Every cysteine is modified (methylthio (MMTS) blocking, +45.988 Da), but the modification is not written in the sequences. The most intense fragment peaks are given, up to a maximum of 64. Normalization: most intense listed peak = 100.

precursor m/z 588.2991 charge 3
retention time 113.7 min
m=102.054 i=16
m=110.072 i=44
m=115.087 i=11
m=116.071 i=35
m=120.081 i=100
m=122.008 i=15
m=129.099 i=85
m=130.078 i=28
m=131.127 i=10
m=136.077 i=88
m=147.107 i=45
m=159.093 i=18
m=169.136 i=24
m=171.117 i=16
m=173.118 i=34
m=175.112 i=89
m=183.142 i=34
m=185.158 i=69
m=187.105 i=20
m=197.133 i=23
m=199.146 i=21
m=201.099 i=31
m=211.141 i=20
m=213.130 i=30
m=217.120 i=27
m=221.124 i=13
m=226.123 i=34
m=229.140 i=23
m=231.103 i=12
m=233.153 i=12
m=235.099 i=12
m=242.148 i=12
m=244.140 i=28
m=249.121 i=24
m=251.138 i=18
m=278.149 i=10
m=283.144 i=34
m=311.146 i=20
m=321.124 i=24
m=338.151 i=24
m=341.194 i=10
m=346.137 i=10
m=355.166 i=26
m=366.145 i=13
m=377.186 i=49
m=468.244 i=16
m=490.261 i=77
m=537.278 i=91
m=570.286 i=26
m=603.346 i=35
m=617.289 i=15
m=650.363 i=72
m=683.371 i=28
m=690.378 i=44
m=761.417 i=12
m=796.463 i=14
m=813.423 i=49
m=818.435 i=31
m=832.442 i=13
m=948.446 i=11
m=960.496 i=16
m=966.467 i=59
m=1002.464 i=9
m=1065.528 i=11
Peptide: KSPQELLCGASLISDR [highly likely]
Elemental formula: C73H127N21O25S2 | Taxon: Bos taurus | Observed mass: 1761.875 Da
Annotation: {"490.261": "y(4)", "690.378": "y(6)", "603.346": "y(5)", "818.435": "y(8)", "683.371": "b(6)", "570.286": "b(5)", "102.054": "imm(E)", "796.463": "b(7)", "221.124": "b(4)++", "761.417": "y(7)", "1002.464": "b(9)"}

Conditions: The material is from Campylobacter jejuni subsp. jejuni 81116. The sample: strain: 81116; genome: CP000814; material: cells; extract: periplasmic proteins (osmotic shock, TCA precipitation); medium: BHI with 5% fetal bovine serum; time: 16-18 h; setting: microaerobic, 37 °C. The protease here was trypsin. The mass spectrometer used for acquisition was Q Exactive.